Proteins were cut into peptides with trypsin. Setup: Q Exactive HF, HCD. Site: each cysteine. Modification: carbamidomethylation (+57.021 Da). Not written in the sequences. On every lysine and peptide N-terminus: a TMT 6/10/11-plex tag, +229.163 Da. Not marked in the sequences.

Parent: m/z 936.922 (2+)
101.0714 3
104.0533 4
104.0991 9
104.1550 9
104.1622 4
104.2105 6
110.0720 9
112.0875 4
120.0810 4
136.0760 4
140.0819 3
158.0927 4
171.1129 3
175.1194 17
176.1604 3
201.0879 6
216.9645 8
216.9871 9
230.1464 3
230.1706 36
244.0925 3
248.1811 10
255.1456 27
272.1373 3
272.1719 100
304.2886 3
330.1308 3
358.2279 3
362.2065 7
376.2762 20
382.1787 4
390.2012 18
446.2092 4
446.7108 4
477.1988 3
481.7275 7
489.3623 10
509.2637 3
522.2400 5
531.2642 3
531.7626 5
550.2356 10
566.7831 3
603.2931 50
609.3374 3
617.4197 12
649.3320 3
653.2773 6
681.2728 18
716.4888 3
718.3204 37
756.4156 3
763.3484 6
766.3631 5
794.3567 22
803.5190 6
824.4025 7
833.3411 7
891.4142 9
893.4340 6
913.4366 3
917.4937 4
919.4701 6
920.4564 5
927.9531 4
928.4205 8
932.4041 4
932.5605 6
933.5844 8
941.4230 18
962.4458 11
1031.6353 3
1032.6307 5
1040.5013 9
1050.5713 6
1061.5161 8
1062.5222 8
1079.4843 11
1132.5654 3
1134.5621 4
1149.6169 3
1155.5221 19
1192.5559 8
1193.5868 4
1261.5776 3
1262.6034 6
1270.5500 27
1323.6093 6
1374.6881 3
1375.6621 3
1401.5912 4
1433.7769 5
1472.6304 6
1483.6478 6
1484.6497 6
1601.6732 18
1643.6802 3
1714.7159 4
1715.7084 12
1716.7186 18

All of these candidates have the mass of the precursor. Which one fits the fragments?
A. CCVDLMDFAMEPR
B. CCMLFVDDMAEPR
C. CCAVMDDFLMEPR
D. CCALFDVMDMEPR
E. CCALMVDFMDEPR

Answer: B

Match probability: 99%
Matched peaks: y1 (175.1194), y2 (272.1719), y5 (603.2931), y6 (718.3204), y7 (833.3411), y9 (1079.4843), y11 (1323.6093), y12 (1483.6478), b1 (390.2012), b2 (550.2356), b3 (681.2728), b4 (794.3567), b5 (941.4230), b6 (1040.5013), b7 (1155.5221), b8 (1270.5500), b9 (1401.5912), b10 (1472.6304), b11 (1601.6732), y1-NH3 (158.0927), y2-NH3 (255.1456), a1 (362.2065), a2 (522.2400), a3 (653.2773), a4 (766.3631), a5 (913.4366), internal-AE (201.0879), internal-VDD (330.1308), internal-FVDD (477.1988), Imm-M (104.0533), Imm-R-NH3 (112.0875), Imm-F (120.0810), tag ion (230.1706), y12 iso1 (1484.6497)